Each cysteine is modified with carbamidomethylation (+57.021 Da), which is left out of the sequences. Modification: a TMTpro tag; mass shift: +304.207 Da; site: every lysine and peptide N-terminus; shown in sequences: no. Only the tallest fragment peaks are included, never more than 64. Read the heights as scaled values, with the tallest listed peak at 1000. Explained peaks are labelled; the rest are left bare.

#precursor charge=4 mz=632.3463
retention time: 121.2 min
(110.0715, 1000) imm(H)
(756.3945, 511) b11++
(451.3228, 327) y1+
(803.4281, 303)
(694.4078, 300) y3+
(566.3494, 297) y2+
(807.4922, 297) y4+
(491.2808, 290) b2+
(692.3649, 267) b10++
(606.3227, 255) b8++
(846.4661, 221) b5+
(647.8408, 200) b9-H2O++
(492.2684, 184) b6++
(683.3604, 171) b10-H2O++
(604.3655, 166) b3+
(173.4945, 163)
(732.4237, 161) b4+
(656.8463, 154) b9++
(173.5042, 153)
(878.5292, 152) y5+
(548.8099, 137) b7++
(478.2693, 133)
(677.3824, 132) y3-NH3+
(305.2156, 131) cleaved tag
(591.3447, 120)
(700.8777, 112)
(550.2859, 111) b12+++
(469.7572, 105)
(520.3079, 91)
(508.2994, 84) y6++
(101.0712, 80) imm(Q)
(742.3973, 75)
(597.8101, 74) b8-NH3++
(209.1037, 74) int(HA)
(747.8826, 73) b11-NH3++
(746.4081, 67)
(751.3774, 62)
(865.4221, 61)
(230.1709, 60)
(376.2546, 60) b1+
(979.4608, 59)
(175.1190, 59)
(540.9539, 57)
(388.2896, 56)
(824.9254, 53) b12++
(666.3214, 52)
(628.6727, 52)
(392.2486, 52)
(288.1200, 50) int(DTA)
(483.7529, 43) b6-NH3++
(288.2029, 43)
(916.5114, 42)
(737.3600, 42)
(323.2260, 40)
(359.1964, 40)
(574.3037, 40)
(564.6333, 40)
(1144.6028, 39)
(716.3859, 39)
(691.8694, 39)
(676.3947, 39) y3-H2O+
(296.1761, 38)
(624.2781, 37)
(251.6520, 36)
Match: ADLQNHLDTAQHALQDK, probability 0.99
Modifications: only the fixed ones
Elemental formula: C96[13C]14H178N28[15N]4O35
Theoretical neutral mass: 2525.3483 Da
Share of listed intensity explained: 72%
From protein: Early endosome antigen 1 (Eea1, Q8BL66)
Observed mass: 2525.356 Da
Residues whose order the peaks leave open: none

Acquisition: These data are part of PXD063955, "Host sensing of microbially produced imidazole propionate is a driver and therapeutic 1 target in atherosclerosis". The sample material stems from Mus musculus. Digestion was done with trypsin. MS2 spectra: HCD, acquired on Orbitrap Fusion.